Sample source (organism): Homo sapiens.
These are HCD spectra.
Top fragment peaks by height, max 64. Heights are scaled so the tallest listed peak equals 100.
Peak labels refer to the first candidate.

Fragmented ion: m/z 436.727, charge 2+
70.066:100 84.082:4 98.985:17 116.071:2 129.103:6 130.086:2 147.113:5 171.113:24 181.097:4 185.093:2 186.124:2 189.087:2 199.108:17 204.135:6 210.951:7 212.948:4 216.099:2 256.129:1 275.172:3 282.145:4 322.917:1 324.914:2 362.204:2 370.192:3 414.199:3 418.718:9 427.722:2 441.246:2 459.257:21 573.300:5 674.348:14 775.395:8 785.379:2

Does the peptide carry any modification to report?
None to report.

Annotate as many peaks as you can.
147.113 (y1 +K), 204.135 (y2 +G), 275.172 (y3 +A), 362.204 (y4 +S), 459.257 (y5 +P), 573.300 (y6 +N), 674.348 (y7 +T), 775.395 (y8 +T), 199.108 (b2 +PT), 414.199 (b4 +TN), 129.103 (y1-H2O), 130.086 (y1-NH3), 186.124 (y2-H2O), 441.246 (y5-H2O), 181.097 (b2-H2O), 282.145 (b3-H2O), 171.113 (a2), 427.722 (precursor-H2O^2), 185.093 (PS internal), 216.099 (TN internal), 256.129 (PSA internal), 70.066 (immonium P), 84.082 (immonium K-NH3)

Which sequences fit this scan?
  PTTNPSAGK: secure, 99%